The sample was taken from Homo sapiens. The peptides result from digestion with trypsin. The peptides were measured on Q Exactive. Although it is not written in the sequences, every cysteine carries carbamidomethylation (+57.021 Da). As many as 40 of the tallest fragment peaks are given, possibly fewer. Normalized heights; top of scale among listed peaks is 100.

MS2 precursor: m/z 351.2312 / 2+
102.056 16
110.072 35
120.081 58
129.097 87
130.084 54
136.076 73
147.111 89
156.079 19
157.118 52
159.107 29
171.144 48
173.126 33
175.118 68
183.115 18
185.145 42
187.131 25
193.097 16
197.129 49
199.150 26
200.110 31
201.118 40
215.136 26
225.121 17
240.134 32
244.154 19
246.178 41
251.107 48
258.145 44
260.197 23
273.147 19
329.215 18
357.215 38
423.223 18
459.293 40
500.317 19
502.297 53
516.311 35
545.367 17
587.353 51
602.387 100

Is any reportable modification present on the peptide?
No, none.

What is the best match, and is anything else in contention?
1. VGSLVVK, 98%

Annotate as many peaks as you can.
147.111  y1+
246.178  y2+
545.367  y5+
602.387  y6+
357.215  b4+

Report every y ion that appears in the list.
y1, y2, y5 and y6.

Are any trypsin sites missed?
There are none.

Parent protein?
Protocadherin beta-15 (PCDHB15, Q9Y5E8), residues 257 to 263 (not unique: other genes encoding it, 1).